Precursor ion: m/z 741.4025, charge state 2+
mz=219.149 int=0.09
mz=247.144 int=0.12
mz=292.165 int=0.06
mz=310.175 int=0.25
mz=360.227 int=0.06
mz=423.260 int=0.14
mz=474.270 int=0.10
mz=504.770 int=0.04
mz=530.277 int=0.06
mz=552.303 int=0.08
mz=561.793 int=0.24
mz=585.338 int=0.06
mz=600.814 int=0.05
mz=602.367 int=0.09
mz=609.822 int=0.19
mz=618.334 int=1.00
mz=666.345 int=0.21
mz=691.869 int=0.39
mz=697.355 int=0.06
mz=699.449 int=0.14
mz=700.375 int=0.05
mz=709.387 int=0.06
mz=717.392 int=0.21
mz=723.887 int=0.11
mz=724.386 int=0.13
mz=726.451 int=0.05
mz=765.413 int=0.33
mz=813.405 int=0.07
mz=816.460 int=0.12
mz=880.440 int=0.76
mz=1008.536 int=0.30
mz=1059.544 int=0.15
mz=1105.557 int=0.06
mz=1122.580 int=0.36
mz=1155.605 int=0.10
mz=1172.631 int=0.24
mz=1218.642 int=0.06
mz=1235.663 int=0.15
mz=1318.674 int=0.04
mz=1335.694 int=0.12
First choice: VFLNKDVNEIYK, probability 99%
Elemental formula: C69H108N16O20 | Theoretical neutral mass: 1480.7926 Da | Precursor mass error: -1.4 ppm | Matched intensity: 90% | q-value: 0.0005 | Observed mass: 1480.790 Da | Order not fixed by the main ion series: none
Peak assignments: {"y10++": 618.334, "y7": 880.440, "y11++": 691.869, "y9": 1122.580, "y6": 765.413, "y8": 1008.536, "y2": 310.175, "b10": 1172.631, "y9++": 561.793, "y5": 666.345, "b6": 717.392, "y10-NH3++": 609.822, "y10": 1235.663, "b9": 1059.544, "y3": 423.260, "b2": 247.144, "b7": 816.460, "b11": 1335.694, "b4": 474.270, "b10-NH3": 1155.605, "b5": 602.367, "a2": 219.149, "y4": 552.303, "y10-NH3": 1218.642, "b5-NH3": 585.338, "b9++": 530.277, "y9-NH3": 1105.557, "b3": 360.227, "y2-H2O": 292.165, "y8++": 504.770, "b11-NH3": 1318.674}

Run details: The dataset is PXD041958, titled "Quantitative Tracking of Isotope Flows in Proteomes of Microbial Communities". Experimental condition: organism: acid mine drainage microbial community; material: biofilm; time: time point 0; setting: laboratory bioreactor, 40 °C, aerobic. Protease: trypsin. Instrument used: LTQ Orbitrap Velos. Fragmentation used: CID.